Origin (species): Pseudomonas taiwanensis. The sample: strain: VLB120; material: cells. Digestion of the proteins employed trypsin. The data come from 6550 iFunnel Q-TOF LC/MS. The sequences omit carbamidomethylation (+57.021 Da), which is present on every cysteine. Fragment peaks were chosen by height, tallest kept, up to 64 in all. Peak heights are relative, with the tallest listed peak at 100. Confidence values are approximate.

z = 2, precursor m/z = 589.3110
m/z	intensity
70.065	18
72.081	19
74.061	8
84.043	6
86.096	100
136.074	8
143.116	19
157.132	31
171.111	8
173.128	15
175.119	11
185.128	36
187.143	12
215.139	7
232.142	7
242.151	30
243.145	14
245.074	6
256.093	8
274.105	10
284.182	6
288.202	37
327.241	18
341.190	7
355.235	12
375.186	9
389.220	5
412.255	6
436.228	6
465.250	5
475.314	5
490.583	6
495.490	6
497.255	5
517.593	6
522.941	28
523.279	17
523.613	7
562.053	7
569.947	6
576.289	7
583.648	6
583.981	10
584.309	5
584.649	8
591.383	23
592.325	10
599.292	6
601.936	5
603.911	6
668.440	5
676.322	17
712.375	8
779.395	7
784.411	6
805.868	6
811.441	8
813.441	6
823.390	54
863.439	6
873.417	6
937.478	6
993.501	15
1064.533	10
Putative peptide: LAGIFTDGDLR
Posterior probability: 99%
Modifications: none
Calculated monoisotopic mass: 1176.6139 Da
Mass error: -5.5 ppm
Explained intensity: 53%
Cleavages seen: 7 of 10
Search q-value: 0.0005
Stretches of unproven order: T6-D9
What each peak is:
Imm-T 74.061
Imm-L/I 86.096
internal-GI-CO 143.116
a_2 157.132
internal-GI 171.111
y_1 175.119
b_2 185.128
b_3 242.151
internal-TDG-H2O 256.093
internal-TDG 274.105
y_2 288.202
a_4 327.241
b_4 355.235
internal-AGIF 389.220
y_9 2+ 497.255
y_6 676.322
y_7 823.390
y_9 993.501
y_10 1064.533